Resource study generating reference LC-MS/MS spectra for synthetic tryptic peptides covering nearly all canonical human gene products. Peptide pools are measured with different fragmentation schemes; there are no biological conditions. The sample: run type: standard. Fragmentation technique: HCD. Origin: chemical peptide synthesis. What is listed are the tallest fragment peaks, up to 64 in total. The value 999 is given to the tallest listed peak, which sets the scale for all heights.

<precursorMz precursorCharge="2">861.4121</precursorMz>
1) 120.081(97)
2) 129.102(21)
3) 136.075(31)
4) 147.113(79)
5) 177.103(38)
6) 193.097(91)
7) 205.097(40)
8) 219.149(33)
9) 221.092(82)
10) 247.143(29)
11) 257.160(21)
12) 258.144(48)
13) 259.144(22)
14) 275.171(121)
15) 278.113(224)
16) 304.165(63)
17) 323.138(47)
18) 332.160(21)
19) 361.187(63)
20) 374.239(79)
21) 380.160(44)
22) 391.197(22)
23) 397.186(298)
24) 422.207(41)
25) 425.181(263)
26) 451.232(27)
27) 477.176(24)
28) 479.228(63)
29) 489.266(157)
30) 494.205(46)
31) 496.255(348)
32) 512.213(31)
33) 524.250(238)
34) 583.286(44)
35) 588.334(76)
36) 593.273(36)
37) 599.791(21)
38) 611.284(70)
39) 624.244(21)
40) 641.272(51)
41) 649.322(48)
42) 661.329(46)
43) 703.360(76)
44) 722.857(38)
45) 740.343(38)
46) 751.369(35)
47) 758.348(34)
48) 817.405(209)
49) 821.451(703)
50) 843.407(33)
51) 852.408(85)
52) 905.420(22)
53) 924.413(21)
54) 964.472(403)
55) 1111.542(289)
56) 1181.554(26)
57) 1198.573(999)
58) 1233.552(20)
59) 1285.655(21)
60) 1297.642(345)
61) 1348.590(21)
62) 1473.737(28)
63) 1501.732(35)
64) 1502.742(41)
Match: GYGFVSFFNDVDVQK (prob. 99%)
Modifications: none
Molecular formula: C81H112N18O24
Monoisotopic mass: 1720.8097 Da
Mass error: -0.0 ppm
Neutral mass: 1720.810 Da
Peaks accounted for: 147.113: y_1, 275.171: y_2, 374.239: y_3, 489.266: y_4, 588.334: y_5, 703.360: y_6, 817.405: y_7, 964.472: y_8, 1111.542: y_9, 1198.573: y_10, 599.791: y_10^2+, 1297.642: y_11, 649.322: y_11^2+, 722.857: y_12^2+, 1501.732: y_13, 751.369: y_13^2+, 221.092: b_2, 278.113: b_3, 425.181: b_4, 524.250: b_5, 611.284: b_6, 758.348: b_7, 905.420: b_8, 1233.552: b_11, 1348.590: b_12, 129.102: y_1-18, 257.160: y_2-18, 258.144: y_2-17, 1181.554: y_10-17, 593.273: b_6-18, 740.343: b_7-18, 193.097: a_2, 397.186: a_4, 496.255: a_5, 583.286: a_6, 852.408: parent-18^2+, 177.103: internal GF-28, 205.097: internal GF, 219.149: internal FV-28, 247.143: internal FV, 304.165: internal GFV, 391.197: internal GFVS, 120.081: Imm-F, 136.075: Imm-Y, 1502.742: y_13 isotope